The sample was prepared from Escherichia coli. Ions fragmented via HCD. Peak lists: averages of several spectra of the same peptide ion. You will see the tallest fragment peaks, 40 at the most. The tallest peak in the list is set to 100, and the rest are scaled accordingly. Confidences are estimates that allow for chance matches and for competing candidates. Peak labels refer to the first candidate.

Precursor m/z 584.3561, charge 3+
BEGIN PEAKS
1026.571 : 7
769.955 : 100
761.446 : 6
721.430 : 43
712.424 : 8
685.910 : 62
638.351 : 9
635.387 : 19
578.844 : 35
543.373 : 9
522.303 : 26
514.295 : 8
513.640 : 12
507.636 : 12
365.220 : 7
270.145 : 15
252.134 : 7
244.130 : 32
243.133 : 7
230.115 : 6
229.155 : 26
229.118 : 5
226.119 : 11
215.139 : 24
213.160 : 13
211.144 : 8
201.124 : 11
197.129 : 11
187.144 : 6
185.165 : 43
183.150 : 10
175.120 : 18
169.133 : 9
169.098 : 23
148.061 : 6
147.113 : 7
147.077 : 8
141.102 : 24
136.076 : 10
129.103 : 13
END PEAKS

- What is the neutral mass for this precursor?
  Applying (m/z − 1.00728) × 3 yields 1750.046 Da.

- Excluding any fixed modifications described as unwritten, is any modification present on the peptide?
  No, none to report.

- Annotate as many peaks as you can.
  175.120 -> y1 +R, 543.373 -> y4 +RVI, 522.303 -> y9++, 578.844 -> y10++ +L, 635.387 -> y11++ +I, 685.910 -> y12++ +T, 721.430 -> y13++ +A, 769.955 -> y14++ +P, 513.640 -> y14+++, 213.160 -> b2 +VI, 1026.571 -> y9-NH3, 712.424 -> y13-H2O++, 761.446 -> y14-NH3++, 185.165 -> a2, 141.102 -> internal PA-CO, 169.098 -> internal PA, 183.150 -> internal IP-CO, 187.144 -> internal TI-CO, 197.129 -> internal TI-H2O, 211.144 -> internal IP, 215.139 -> internal TI, 252.134 -> internal PAT-H2O, 270.145 -> internal PAT

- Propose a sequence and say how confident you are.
  VIPATILGIQSDRVIR
Estimated confidence: very high, 99%